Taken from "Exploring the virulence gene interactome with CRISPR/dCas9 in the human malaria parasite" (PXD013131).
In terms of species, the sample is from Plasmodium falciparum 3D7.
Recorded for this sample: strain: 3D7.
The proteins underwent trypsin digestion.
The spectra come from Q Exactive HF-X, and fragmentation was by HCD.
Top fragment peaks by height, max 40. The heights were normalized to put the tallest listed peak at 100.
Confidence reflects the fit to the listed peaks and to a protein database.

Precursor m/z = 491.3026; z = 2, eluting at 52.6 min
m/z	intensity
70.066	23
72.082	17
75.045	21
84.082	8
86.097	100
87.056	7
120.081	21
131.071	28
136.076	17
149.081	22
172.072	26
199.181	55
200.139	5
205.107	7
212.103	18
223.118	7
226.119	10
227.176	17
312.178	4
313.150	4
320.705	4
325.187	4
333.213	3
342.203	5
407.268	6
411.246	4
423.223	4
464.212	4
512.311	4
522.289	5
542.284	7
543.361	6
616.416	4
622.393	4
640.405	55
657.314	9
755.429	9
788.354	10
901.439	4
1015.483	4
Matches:
1) LLDPPLVSK (confidence 98%)
Molecular formula: C46H80N10O13
Monoisotopic mass: 980.5906 Da
Share of listed intensity explained: 54%
Cleavages seen: 3 of 8
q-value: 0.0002
Protein's organism: Plasmodium falciparum
Neutral mass: 980.591 Da
Ions assigned:
333.21: y3
640.41: y6
320.71: y6++
755.43: y7
227.18: b2
342.20: b3
622.39: y6-H2O
199.18: a2
407.27: internal-PPLV
423.22: internal-LDPP
70.07: imm. P
72.08: imm. V
84.08: imm. K-NH3
86.10: imm. L/I
Likely co-fragmented peptide: GNVSPNIMDMVHR, charge 3, m/z 490.57; its peaks: b2 172.07, y2 312.18, y3 411.25, y4 542.28, y5 657.31, y6 788.35, y7 901.44, y8 1015.48